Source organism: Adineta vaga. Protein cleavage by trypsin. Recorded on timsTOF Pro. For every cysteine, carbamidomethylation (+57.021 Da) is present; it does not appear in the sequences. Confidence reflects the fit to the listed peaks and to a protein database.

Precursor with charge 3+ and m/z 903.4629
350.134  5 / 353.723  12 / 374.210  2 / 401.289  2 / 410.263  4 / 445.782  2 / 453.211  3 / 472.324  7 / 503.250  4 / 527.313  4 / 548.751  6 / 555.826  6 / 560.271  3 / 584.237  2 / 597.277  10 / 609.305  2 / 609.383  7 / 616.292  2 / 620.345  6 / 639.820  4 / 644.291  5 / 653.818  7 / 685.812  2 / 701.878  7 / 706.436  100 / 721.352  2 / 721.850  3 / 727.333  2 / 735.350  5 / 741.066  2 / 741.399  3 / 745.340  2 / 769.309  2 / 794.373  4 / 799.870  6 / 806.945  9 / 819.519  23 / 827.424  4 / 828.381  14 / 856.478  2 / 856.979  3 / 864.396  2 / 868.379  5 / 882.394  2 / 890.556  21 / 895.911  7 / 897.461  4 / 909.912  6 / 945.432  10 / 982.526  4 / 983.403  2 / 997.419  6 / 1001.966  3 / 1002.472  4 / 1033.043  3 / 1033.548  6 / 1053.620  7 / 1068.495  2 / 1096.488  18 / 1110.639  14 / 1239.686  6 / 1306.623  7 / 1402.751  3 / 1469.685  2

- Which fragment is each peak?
  - 401.29: y3
- 472.32: y4
- 609.38: y5
- 706.44: y6
- 353.72: y6^2+
- 819.52: y7
- 410.26: y7^2+
- 890.56: y8
- 445.78: y8^2+
- 1053.62: y9
- 527.31: y9^2+
- 1110.64: y10
- 555.83: y10^2+
- 1239.69: y11
- 620.35: y11^2+
- 1402.75: y12
- 701.88: y12^2+
- 806.95: y14^2+
- 856.48: y15^2+
- 982.53: y17^2+
- 1033.04: y18^2+
- 827.42: y23^3+
- 644.29: b7
- 745.34: b8
- 882.39: b9
- 997.42: b10
- 1096.49: b11
- 548.75: b11^2+
- 597.28: b12^2+
- 1306.62: b13
- 653.82: b13^2+
- 1469.69: b14
- 735.35: b14^2+
- 799.87: b15^2+
- 828.38: b16^2+
- 909.91: b17^2+
- 945.43: b18^2+
- 1001.97: b19^2+
- 727.33: b8-H2O
- 616.29: a7
- 1068.50: a11
- 897.46: prec-H2O^3+
- 350.13: int. YEG
- 374.21: int. PIY
- 453.21: int. VTHD
- 503.25: int. PIYE
- 560.27: int. PIYEG
- 856.98: y15^2+ 13C
- 1002.47: b19^2+ 13C
- 1033.55: y18^2+ 13C

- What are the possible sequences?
  LDSGDGVTHDVPIYEGYALPHAILR 99%